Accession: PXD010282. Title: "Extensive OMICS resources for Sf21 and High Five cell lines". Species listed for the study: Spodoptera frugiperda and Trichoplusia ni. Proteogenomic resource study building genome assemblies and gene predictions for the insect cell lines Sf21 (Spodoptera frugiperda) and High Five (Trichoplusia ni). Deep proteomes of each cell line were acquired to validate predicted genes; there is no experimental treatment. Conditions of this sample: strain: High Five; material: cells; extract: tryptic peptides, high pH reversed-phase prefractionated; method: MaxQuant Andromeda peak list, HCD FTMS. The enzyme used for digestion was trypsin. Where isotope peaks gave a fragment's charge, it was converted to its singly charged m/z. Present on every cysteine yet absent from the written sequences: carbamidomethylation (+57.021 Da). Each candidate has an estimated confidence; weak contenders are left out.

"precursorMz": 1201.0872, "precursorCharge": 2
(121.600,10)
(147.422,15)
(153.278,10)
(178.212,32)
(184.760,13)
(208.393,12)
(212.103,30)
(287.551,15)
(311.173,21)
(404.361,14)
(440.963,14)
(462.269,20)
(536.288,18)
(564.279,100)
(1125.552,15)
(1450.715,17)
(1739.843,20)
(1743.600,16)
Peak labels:
y4	462.269
y10	1125.552
y13	1450.715
b6	564.279
int PNV	311.173
First choice: (-17.03)-QAAPNVVSSNPLDNLDFSSPAFK
ID confidence: 60%
Competing matches: none of these 40%
Precursor neutral mass: 2400.160 Da